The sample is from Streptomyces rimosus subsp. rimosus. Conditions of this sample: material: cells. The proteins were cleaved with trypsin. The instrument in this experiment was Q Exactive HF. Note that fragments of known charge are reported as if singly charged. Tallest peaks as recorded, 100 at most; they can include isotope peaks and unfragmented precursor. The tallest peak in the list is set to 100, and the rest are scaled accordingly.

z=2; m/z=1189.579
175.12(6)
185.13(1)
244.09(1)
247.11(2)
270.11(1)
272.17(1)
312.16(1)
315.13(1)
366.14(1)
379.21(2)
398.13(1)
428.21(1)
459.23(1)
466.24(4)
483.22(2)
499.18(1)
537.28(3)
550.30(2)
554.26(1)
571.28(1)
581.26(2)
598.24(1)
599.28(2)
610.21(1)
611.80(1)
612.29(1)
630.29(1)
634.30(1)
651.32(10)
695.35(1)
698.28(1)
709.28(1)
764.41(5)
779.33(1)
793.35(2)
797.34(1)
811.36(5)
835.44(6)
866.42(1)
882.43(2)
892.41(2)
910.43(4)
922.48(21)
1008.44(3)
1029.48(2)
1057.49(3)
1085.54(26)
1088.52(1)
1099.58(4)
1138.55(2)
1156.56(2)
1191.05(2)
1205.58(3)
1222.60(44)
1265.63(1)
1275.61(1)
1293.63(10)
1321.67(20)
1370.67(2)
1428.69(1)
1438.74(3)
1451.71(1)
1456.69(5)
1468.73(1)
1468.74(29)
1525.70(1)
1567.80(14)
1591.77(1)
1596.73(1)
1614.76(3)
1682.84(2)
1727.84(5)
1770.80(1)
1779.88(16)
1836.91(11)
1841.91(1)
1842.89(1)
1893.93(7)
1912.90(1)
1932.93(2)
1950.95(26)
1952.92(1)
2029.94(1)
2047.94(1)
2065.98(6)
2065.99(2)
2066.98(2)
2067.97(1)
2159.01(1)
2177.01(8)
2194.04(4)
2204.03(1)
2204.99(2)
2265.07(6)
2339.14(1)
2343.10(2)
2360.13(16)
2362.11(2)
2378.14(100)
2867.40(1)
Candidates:
#1 IAQDGGGPDVFVHYSAINASGFR (prob. 99%)
Theoretical neutral mass: 2377.1451 Da; Intensity explained: 66%; Bonds covered: 21 of 22; Taxon: Streptomyces rimosus; Observed mass: 2377.143 Da; Termini: one end was not made by the enzyme
Identified fragments: 175.12 -> y1 | 379.21 -> y3 | 466.24 -> y4 | 537.28 -> y5 | 651.32 -> y6 | 764.41 -> y7 | 835.44 -> y8 | 922.48 -> y9 | 1085.54 -> y10 | 1222.60 -> y11 | 611.80 -> y11^2 | 1321.67 -> y12 | 1468.74 -> y13 | 1567.80 -> y14 | 1682.84 -> y15 | 1779.88 -> y16 | 1836.91 -> y17 | 1893.93 -> y18 | 1950.95 -> y19 | 2065.98 -> y20 | 2194.04 -> y21 | 2265.07 -> y22 | 185.13 -> b2 | 428.21 -> b4 | 599.28 -> b7 | 811.36 -> b9 | 910.43 -> b10 | 1057.49 -> b11 | 1156.56 -> b12 | 1293.63 -> b13 | 1456.69 -> b14 | 1614.76 -> b16 | 1727.84 -> b17 | 2204.03 -> b22 | 634.30 -> y6-NH3 | 1205.58 -> y11-NH3 | 1451.71 -> y13-NH3 | 1932.93 -> y19-H2O | 2177.01 -> y21-NH3 | 1088.52 -> y21-H2O^2 | 793.35 -> b9-H2O | 892.41 -> b10-H2O | 1138.55 -> b12-H2O | 1275.61 -> b13-H2O | 1525.70 -> b15-H2O | 571.28 -> a7 | 882.43 -> a10 | 1265.63 -> a13 | 1428.69 -> a14 | 244.09 -> internal QD | 270.11 -> internal GPD | 312.16 -> internal PDV | 315.13 -> internal AQD | 695.35 -> internal PDVFVH | 2066.98 -> y20 iso1